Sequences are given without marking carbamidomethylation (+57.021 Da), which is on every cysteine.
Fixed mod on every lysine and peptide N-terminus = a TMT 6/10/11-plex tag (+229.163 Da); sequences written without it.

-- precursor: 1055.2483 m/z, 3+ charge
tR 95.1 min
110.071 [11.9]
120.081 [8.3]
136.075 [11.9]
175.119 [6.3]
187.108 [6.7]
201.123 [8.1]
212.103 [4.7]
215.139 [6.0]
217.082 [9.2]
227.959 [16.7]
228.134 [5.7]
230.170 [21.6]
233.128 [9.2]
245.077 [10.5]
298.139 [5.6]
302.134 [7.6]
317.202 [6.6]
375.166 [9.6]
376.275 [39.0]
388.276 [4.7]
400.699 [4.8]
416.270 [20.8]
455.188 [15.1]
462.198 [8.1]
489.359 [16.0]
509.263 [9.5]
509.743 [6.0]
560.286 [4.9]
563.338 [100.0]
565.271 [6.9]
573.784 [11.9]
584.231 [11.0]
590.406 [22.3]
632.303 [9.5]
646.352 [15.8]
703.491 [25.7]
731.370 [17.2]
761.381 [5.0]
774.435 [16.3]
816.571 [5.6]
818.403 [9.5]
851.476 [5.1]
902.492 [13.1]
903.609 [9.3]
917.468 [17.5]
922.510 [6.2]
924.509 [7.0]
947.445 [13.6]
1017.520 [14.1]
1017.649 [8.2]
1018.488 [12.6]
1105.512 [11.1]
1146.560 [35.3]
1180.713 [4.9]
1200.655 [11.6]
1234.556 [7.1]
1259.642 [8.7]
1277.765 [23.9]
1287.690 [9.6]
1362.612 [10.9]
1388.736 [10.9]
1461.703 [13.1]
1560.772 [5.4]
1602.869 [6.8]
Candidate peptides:
  SVFPNQDEISDVVVQPYNSILTLK: 0.99
Precursor mass error: +0.4 ppm | Explained intensity: 65% | Protein match: Tubulin gamma-2 chain (gammaTub37C, P42271) | Specificity: one end was not made by the enzyme | Order not fixed by the main ion series: P4-N5, S10-D11, V13-Q15
Fragment matches: b3 (563.338) | y1 (376.275) | b8 (1146.560) | y4 (703.491) | y9 (1277.765) | y3 (590.406) | cleaved tag (230.170) | b2 (416.270) | b5 (774.435) | y2 (489.359) | internal-PNQD (455.188) | b7 (1017.520) | b11 (1461.703) | b6 (902.492) | immonium Y (136.075) | internal-PNQDE (584.231) | internal-DE (245.077) | internal-PYN (375.166) | y6 (903.609) | internal-DE-28 (217.082) | b9 (1259.642) | immonium F (120.081) | y7 (1017.649) | internal-PYNS (462.198) | internal-IS (201.123) | internal-SDV (302.134) | b1 (317.202) | internal-LT (215.139) | internal-VQ (228.134) | y5 (816.571) | b12 (1560.772) | y8 (1180.713) | a2 (388.276) | internal-PN (212.103)

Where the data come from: Source organism: Drosophila melanogaster. Conditions of this sample: material: embryos; time: 18-24 h after egg laying; extract: anti-HA immunoprecipitation; mixed conditions: BRWD3-HA IP and Oregon-R control IP, 3 replicates each. The enzyme used for digestion was trypsin. MS instrument: Orbitrap Fusion | fragmentation: HCD.